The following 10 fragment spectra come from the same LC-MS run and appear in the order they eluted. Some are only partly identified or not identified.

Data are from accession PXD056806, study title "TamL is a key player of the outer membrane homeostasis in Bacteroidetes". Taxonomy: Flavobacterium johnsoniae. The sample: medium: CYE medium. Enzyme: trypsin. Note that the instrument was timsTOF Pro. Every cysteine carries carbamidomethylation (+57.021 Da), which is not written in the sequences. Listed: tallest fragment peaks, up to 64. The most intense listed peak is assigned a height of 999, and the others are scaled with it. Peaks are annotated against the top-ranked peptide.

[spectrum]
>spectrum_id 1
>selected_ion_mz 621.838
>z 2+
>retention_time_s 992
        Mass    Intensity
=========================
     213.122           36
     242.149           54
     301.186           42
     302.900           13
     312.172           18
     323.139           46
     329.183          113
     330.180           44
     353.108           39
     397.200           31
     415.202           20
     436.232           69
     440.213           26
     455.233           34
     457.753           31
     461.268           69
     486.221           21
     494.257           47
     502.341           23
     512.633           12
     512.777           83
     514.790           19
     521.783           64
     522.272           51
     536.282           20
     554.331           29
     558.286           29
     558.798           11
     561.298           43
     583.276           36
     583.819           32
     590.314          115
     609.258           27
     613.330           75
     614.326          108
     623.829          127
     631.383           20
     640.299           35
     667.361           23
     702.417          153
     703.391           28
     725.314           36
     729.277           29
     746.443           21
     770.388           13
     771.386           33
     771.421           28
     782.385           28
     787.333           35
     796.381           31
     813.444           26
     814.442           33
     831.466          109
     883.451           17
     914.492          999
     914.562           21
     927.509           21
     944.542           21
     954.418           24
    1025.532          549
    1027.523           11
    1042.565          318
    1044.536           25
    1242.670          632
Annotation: nothing assigned
What it could be: unassigned

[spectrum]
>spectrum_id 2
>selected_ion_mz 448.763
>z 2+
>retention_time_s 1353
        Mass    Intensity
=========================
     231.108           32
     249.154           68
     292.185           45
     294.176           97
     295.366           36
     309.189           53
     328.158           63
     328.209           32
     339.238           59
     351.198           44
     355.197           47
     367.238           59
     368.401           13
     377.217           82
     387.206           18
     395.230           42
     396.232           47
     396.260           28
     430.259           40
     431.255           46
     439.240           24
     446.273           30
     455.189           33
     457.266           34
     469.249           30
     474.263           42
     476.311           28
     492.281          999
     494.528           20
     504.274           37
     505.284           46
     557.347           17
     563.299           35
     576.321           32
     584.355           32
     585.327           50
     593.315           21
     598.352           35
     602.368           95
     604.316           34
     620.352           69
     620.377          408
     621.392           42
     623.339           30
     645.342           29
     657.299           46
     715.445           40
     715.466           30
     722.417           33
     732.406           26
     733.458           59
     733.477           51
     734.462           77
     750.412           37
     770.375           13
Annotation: nothing assigned
What it could be: no reliable match

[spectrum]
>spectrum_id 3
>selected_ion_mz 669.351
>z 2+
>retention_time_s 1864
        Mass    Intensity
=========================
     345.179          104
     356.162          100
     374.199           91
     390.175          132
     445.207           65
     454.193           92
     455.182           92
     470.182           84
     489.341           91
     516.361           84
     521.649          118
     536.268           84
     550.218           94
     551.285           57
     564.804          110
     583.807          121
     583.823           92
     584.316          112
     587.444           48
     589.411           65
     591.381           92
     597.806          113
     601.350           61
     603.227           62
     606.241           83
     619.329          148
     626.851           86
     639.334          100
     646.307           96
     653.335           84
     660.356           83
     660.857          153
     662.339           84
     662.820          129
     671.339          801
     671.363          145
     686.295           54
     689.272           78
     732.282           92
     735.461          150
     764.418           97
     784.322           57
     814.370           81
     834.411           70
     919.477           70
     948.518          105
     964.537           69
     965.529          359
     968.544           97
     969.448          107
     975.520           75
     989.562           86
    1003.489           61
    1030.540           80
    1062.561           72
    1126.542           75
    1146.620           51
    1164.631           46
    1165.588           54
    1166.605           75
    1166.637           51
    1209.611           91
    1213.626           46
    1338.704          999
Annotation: nothing assigned
What it could be: none found

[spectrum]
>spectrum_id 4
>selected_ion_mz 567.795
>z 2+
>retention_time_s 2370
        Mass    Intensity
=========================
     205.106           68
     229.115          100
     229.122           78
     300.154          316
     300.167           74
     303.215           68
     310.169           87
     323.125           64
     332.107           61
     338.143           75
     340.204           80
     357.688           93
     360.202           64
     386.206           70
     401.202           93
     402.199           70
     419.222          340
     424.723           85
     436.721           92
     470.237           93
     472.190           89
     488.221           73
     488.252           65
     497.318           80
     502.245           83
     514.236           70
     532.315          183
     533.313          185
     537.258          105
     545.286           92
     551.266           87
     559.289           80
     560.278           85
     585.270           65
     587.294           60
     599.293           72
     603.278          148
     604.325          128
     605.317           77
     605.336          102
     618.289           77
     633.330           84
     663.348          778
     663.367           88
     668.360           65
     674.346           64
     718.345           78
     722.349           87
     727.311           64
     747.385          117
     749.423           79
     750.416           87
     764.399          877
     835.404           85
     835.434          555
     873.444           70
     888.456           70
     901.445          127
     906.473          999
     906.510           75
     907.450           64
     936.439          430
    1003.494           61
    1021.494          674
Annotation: nothing assigned
What it could be: none found

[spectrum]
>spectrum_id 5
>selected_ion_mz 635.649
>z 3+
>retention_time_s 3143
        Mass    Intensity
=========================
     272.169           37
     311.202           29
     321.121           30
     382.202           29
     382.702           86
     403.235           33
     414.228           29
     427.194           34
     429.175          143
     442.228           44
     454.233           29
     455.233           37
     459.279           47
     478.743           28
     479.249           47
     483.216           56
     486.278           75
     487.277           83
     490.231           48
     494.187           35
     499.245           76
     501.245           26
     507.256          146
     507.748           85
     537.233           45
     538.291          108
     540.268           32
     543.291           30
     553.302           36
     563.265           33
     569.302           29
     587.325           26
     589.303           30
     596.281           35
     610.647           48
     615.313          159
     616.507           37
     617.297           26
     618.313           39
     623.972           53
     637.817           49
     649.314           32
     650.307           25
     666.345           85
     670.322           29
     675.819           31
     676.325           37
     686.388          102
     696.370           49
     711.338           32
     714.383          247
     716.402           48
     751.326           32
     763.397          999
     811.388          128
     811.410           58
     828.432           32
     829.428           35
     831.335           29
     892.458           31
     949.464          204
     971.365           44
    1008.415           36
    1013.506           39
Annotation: nothing assigned
What it could be: unassigned

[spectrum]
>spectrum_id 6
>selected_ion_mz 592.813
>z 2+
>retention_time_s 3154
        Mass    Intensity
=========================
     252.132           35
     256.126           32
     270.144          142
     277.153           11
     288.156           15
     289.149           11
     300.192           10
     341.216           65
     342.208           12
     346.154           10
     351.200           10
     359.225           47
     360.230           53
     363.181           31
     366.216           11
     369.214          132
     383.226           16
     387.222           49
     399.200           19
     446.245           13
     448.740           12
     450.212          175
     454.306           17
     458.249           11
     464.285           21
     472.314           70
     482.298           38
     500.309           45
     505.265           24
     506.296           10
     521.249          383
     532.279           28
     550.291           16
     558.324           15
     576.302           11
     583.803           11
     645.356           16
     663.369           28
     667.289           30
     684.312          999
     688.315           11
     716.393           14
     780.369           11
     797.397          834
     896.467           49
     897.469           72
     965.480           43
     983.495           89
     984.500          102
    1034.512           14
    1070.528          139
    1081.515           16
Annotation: nothing assigned
What it could be: no peptide assigned
Part of the spectrum fits: LSSVLYASMGR, 2+, precursor 592.31. Ions: 288.156 b3, 363.181 y3, 387.222 b4, 450.212 y4, 500.309 b5, 521.249 y5, 663.369 b6, 684.312 y6, 797.397 y7, 896.467 y8, 983.495 y9, 1070.528 y10

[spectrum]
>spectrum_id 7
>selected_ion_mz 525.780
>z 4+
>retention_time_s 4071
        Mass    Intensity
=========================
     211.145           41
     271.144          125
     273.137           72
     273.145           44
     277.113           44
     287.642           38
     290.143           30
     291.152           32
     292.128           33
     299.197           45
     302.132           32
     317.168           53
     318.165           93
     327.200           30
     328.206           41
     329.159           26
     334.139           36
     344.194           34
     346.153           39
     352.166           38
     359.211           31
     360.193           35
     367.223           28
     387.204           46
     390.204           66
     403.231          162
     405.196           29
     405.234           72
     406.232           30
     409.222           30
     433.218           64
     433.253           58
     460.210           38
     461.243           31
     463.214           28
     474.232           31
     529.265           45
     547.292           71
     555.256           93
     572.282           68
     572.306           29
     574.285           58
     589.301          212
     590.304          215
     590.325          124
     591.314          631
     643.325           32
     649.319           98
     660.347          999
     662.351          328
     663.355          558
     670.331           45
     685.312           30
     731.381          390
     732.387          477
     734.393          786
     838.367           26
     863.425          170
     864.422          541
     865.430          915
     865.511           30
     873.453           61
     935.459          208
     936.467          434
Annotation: nothing assigned
What it could be: not identified

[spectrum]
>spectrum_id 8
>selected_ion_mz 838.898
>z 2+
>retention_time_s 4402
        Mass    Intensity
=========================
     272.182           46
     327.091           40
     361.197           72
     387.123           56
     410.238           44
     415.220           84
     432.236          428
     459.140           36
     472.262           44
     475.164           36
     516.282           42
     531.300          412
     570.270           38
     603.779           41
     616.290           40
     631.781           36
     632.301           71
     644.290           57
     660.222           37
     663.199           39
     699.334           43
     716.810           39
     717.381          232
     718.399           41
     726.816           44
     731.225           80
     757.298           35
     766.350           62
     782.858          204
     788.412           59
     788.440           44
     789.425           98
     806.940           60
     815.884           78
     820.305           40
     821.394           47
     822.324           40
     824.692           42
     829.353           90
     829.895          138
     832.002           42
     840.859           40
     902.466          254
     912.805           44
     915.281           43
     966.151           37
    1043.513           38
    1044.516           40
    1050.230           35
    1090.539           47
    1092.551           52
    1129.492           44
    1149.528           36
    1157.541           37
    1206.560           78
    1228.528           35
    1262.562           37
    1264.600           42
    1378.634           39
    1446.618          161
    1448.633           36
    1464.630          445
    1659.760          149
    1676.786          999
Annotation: nothing assigned
What it could be: unidentified

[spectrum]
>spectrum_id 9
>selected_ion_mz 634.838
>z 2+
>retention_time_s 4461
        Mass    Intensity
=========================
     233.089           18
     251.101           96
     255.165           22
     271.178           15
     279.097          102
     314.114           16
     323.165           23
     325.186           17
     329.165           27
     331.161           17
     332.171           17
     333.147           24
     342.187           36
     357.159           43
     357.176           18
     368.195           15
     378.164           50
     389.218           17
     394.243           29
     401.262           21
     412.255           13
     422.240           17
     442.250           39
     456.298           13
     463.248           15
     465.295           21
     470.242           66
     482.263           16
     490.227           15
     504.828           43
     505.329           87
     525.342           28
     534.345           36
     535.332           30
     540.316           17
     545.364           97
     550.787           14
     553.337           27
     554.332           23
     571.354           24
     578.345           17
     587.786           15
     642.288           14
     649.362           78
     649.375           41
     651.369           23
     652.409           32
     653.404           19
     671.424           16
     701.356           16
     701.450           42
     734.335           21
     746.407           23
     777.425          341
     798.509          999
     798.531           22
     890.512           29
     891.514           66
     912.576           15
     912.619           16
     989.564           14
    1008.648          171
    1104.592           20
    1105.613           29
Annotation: nothing assigned
What it could be: unidentified
Part of the spectrum fits: YDVIQDFVIR, 2+, precursor 634.34. Ions: 279.097 b2, 378.164 b3, 649.362 y5, 734.335 b6, 777.425 y6, 890.512 y7

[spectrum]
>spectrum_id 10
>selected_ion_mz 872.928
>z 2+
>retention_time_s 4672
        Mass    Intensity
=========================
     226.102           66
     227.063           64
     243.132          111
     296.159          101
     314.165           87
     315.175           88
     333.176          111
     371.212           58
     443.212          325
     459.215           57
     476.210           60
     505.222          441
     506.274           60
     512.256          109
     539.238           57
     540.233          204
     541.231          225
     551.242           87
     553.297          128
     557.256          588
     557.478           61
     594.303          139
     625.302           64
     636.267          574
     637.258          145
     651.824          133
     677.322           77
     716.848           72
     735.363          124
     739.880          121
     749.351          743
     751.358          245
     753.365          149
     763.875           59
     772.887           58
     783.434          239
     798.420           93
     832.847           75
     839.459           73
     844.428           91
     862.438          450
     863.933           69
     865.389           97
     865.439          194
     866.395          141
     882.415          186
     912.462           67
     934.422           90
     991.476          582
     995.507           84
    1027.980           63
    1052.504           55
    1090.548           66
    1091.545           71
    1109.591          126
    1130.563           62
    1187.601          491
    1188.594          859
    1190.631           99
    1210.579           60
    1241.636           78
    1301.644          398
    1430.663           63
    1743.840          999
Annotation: nothing assigned
What it could be: unidentified
Part of the spectrum fits: EALENPVELLMNGDAK, 2+, precursor 871.93. Ions: 333.176 y3, 443.212 b4, 557.256 b5, 882.415 b8, 995.507 b9